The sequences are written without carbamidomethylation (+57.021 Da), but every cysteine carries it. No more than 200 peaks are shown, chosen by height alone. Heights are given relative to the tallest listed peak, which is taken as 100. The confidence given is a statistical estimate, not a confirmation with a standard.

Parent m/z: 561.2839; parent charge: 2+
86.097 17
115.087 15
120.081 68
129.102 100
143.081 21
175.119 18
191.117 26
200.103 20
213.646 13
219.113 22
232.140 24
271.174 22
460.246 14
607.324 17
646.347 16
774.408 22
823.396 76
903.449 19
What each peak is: 175.12 y1 +R; 232.14 y2 +G; 460.25 y4 +LD; 646.35 y6 +SV; 774.41 y8 +GA; 903.45 y9 +E; 219.11 b2 +FA; 191.12 a2; 86.10 L/I immonium; 120.08 F immonium
Best hit: FAEGASVLDGR (98%)
Molecular formula: C48H76N14O17
Calculated mass: 1120.5513 Da
Error: +1.7 ppm
Bonds covered: 6 of 10
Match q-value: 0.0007

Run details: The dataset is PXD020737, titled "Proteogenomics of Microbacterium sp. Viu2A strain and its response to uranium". The biological source of the sample is Microbacterium sp. Recorded for this sample: strain: Viu2A. The digestion used trypsin. MS/MS acquired on Q Exactive HF.